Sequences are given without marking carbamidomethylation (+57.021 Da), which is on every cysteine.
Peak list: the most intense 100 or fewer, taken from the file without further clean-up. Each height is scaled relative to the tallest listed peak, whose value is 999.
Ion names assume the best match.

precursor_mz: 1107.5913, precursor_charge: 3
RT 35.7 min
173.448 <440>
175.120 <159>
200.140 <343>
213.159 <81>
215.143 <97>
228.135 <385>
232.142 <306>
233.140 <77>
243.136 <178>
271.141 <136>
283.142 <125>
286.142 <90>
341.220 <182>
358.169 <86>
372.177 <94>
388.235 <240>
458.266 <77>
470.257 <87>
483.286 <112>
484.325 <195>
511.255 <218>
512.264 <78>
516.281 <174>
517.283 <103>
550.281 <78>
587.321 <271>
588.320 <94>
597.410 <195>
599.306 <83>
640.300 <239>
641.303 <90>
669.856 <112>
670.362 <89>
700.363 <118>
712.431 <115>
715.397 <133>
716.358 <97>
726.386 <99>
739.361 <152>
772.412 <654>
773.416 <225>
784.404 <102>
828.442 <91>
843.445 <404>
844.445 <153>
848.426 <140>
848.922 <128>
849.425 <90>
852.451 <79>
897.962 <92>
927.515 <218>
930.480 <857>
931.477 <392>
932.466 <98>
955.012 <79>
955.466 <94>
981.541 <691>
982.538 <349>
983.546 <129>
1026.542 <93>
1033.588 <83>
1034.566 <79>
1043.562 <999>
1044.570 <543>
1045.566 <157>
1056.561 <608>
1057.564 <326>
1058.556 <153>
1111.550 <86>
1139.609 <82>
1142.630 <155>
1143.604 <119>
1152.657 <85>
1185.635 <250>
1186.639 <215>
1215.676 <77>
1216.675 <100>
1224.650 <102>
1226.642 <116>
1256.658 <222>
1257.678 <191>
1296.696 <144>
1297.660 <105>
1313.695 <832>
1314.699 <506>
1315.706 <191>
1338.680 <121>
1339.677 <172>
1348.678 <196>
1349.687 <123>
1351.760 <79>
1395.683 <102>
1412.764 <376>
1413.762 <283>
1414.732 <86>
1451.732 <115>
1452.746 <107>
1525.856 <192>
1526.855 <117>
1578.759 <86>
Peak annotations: 175.120 y1 | 200.140 a2 | 213.159 VI internal | 228.135 b2 | 232.142 y2 | 243.136 LE internal | 271.141 VGN internal | 341.220 b3 | 372.177 LEE internal | 388.235 y4 | 458.266 ETKV internal | 470.257 b4 | 516.281 y5 | 517.283 y5 iso1 | 587.321 y6 | 588.320 y6 iso1 | 599.306 b5 | 700.363 b6 | 715.397 y7 | 772.412 y8 | 773.416 y8 iso1 | 784.404 b14^2 | 828.442 b7 | 843.445 y9 | 844.445 y9 iso1 | 927.515 b8 | 930.480 y10 | 931.477 y10 iso1 | 955.012 b17^2 | 1026.542 y11-NH3 | 1043.562 y11 | 1044.570 y11 iso1 | 1045.566 y11 iso2 | 1139.609 b21^2 | 1142.630 y12 | 1256.658 y13 | 1296.696 y14-NH3 | 1313.695 y14 | 1314.699 y14 iso1 | 1315.706 y14 iso2 | 1339.677 b12 | 1412.764 y15 | 1413.762 y15 iso1 | 1525.856 y16 | 1526.855 y16 iso1
Peptide call: NILEETKVNP[Oxidation]ANIDEVIVGNVLSAGQAQGVGR (favoured, 70%) / other (outside chance, 30%)

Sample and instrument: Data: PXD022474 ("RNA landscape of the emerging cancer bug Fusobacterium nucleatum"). Sample organism: Fusobacterium nucleatum subsp. nucleatum ATCC 23726. Sample details: strain: ATCC 23726. The digesting enzyme was trypsin. Run on Orbitrap Fusion, fragmented with HCD.